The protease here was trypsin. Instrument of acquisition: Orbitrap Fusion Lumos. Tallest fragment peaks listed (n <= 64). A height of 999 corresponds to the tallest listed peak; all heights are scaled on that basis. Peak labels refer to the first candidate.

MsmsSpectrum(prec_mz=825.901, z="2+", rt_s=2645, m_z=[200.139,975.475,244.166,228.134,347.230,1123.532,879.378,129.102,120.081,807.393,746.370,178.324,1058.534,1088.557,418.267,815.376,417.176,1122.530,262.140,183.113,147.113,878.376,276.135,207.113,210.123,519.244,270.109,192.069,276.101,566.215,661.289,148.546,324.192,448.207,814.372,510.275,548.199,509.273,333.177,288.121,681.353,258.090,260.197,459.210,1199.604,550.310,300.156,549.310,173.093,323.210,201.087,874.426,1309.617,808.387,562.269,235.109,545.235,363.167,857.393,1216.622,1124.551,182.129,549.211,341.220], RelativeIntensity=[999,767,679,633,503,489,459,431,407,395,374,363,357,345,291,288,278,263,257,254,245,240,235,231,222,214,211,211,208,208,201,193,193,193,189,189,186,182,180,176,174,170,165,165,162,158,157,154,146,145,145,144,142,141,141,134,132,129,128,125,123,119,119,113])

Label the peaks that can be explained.
ion	m/z
y(2)	262.140
y(3)	333.177
y(4)	448.207
y(5)	519.244
y(8)	746.370
y(9)	874.426
y(10)	975.475
y(11)	1088.557
y(12)	1216.622
b(2)	201.087
b(3)	288.121
y(9)-NH3	857.393
y(12)-NH3	1199.604
b(3)-H2O	270.109
b(4)-H2O	417.176
b(5)-H2O	545.235
a(2)	173.093
int GGI	228.134
int IAD	300.156
int SFQ	363.167
immonium F	120.081

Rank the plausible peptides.
EASFQITQGGIADAKD
Match confidence: near certain
Other possibilities: none

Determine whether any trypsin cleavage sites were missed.
Yes: after K15 (1 in all).